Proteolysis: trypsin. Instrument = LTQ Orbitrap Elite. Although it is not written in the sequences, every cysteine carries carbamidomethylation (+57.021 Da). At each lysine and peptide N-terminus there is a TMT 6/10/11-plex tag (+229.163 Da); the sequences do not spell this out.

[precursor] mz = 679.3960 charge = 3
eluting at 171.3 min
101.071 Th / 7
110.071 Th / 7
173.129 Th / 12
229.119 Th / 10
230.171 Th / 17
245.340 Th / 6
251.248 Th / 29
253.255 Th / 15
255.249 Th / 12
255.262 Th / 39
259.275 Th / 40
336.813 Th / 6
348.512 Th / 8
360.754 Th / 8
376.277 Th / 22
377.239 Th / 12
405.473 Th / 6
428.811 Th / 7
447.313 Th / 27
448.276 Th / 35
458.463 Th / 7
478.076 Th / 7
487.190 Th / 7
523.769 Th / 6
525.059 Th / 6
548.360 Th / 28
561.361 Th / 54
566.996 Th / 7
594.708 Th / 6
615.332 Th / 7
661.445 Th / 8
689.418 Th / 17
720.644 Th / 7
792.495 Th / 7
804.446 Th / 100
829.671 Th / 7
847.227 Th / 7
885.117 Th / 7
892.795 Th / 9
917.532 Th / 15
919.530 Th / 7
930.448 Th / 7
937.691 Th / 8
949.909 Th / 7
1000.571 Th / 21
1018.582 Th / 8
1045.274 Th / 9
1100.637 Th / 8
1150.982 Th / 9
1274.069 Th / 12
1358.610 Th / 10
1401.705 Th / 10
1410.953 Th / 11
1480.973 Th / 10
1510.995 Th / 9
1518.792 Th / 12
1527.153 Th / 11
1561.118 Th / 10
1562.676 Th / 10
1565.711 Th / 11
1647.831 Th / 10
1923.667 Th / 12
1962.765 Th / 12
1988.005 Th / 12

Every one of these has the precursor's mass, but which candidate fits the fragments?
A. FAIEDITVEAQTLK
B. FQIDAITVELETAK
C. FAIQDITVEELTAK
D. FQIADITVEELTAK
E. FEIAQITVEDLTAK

C = FAIQDITVEELTAK. The b and y ions that match come to 4 for A, 8 for B, 12 for C, 10 for D and 5 for E.

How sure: 99%
Annotated peaks: 101.07 Imm-Q; 229.12 int. DI; 230.17 intact tag; 376.28 y1; 377.24 b1; 447.31 y2; 448.28 b2; 548.36 y3; 561.36 b3; 661.45 y4; 689.42 b4; 804.45 b5; 917.53 b6; 919.53 y6; 1000.57 b7-H2O; 1018.58 b7